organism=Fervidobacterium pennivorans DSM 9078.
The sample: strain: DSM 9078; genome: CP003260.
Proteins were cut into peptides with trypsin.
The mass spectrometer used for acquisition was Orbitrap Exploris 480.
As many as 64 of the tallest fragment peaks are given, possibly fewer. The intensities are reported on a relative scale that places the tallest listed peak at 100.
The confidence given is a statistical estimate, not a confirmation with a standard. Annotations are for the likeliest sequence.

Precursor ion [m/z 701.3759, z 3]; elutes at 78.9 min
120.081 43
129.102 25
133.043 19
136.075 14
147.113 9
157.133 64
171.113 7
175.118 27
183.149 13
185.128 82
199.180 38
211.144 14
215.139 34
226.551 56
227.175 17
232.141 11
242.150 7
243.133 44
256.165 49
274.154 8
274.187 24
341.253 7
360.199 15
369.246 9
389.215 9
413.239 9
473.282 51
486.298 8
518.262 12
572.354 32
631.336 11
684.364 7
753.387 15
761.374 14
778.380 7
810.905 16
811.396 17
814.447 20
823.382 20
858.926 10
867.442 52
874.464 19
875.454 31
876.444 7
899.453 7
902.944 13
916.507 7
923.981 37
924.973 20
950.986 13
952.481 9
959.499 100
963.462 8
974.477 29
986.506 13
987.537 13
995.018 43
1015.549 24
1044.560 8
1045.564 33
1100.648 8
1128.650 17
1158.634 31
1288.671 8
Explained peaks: [(120.08, "imm F"), (133.04, "imm C(cam)"), (157.13, "a2+"), (175.12, "y1+"), (185.13, "b2+"), (199.18, "internal LI-CO"), (227.18, "internal LI"), (232.14, "y2+"), (242.15, "internal LQ"), (256.17, "b3+"), (341.25, "a4+"), (360.20, "y3+"), (369.25, "b4+"), (413.24, "internal ALID"), (473.28, "y4+"), (572.35, "y5+"), (753.39, "y12++"), (810.91, "y13++"), (814.45, "y7+"), (858.93, "y14-NH3++"), (867.44, "y14++"), (923.98, "y15++"), (950.99, "y16-NH3++"), (959.50, "y16++"), (974.48, "y8+"), (986.51, "y17-NH3++"), (995.02, "y17++"), (1015.55, "b9+"), (1100.65, "a10+"), (1128.65, "b10+"), (1288.67, "b11+")]
Sequence: IAALIDRDFIC[Carbamidomethyl]NQVLQGR (50%) / LAALIDRDFIC[Carbamidomethyl]NQVLQGR (50%)